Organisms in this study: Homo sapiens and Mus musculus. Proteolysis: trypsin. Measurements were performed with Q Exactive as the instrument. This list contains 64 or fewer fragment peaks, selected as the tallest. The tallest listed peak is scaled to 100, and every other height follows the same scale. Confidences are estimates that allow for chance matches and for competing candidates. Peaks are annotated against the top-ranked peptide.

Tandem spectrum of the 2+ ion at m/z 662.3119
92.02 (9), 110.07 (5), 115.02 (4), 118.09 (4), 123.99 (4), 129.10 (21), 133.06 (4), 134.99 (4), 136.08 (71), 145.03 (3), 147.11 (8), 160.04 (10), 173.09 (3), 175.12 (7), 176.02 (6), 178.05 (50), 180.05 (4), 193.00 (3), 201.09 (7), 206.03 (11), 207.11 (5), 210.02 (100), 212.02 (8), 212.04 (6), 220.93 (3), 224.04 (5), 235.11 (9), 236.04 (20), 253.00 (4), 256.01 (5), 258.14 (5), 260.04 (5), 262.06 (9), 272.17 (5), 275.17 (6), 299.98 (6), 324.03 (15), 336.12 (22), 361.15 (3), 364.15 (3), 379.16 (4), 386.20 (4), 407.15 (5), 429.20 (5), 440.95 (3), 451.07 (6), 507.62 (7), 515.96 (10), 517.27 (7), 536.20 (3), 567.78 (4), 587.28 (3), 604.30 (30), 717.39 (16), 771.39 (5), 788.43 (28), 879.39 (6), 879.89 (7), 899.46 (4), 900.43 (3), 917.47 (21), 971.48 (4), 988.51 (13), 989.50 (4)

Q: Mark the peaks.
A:
y1: 147.11
y2: 275.17
y4: 517.27
y5: 604.30
y6: 717.39
y7: 788.43
y8: 917.47
y9: 988.51
b3: 336.12
b4: 407.15
b5: 536.20
y1-H2O: 129.10
y2-NH3: 258.14
y3-NH3: 386.20
y5-NH3: 587.28
y7-NH3: 771.39
y8-H2O: 899.46
y9-NH3: 971.48
y10-NH3(2+): 567.78
a4: 379.16
internal-YAE: 364.15
imm. Y: 136.08

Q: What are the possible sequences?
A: {"GDYAEALSNQQK": "very strong, 99%"}

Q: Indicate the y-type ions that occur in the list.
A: y1, y2, y4, y5, y6, y7, y8 and y9.

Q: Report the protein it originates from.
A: Clustered mitochondria protein homolog (CLUH, O75153, Homo sapiens), residues 1034 to 1045; the same sequence is also encoded elsewhere (other genes: 1).